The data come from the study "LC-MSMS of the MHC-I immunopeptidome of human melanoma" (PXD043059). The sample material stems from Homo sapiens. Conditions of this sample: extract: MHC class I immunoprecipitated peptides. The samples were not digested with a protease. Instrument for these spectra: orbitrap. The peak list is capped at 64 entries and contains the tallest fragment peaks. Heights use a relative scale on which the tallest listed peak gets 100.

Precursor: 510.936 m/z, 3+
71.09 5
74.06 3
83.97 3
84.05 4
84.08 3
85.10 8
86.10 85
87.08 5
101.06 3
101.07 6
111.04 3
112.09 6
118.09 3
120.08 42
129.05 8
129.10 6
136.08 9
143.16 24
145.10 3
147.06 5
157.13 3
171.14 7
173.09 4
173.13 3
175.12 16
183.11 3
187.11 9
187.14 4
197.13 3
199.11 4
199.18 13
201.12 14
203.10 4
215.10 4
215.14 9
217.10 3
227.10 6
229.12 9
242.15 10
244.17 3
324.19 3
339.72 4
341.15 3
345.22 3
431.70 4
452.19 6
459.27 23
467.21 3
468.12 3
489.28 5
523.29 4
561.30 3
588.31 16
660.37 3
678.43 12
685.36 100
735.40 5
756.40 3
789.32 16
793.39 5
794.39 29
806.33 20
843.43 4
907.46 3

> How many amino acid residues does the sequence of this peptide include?
14 amino acid residues.

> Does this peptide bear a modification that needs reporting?
The answer is no.

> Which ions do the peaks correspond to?
685.36: y6+, 86.10: immonium L/I, 120.08: immonium F, 459.27: y4+, 175.12: y1+, 588.31: y5+, 201.12: a2+, 242.15: internal IQ, 229.12: b2+, 101.07: immonium Q, 112.09: immonium R-NH3, 227.10: internal PE, 84.05: immonium E-H2O, 843.43: y8+, 199.11: internal PE-CO, 523.29: b5-H2O+, 756.40: y7+, 345.22: y3+, 341.15: internal PEN, 324.19: b3-H2O+

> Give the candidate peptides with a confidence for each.
1. EVIQAFSAPENAVR	99%

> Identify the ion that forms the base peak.
The identity of the m/z 685.36 peak is y6+: the last 6 residues (PENAVR), charge 1+.

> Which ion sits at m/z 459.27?
m/z: 459.27 | Ion: y4+ | Description: the last 4 residues (NAVR), charge 1+

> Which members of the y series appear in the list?
y1, y3, y4, y5, y6, y7 and y8.